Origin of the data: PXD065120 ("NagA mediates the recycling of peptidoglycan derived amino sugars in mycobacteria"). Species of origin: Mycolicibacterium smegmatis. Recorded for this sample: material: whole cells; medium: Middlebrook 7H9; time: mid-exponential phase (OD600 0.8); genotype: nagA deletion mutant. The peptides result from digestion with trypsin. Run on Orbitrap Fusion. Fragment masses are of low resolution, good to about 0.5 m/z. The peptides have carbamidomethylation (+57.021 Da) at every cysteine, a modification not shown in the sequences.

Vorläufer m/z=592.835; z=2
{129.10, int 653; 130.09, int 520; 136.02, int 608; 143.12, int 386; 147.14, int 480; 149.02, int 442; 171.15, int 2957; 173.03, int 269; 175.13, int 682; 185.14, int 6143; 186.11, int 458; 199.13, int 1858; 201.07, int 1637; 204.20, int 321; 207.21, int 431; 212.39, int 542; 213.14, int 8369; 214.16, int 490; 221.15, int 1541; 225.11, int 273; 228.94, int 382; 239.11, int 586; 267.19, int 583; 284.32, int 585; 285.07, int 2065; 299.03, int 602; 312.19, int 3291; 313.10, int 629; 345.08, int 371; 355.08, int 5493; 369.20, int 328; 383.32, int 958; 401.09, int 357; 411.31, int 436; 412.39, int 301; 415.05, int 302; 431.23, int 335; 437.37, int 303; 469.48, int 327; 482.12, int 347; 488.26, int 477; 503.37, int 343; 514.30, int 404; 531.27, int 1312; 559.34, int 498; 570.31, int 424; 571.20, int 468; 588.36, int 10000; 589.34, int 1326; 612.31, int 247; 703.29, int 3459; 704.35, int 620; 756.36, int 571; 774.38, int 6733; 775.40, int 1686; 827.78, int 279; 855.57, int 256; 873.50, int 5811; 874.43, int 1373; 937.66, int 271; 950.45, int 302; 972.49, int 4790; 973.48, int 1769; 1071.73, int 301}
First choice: LVVVADGPATSR
Estimated probability: 0.99
Next best: none close
Modifications: none | Theoretical neutral mass: 1183.6561 Da | Matched intensity: 67% | From protein: Anti-sigma factor antagonist (MSMEG_6127, A0R5B0) | Taxon: Mycolicibacterium smegmatis | Measured neutral mass: 1183.655 Da | Stretches of unproven order: L1-V2, P8-S11
Identified fragments: 175.13 y1 | 185.14 a2 | 213.14 b2 | 284.32 a3 | 312.19 b3 | 345.08 y3-H2O | 383.32 a4 | 411.31 b4 | 514.30 y5-NH3 | 531.27 y5 | 570.31 y6-H2O | 571.20 y6-NH3 | 588.36 y6 | 589.34 y6 M+1 | 703.29 y7 | 704.35 y7 M+1 | 756.36 y8-H2O | 774.38 y8 | 775.40 y8 M+1 | 873.50 y9 | 874.43 y9 M+1 | 972.49 y10 | 973.48 y10 M+1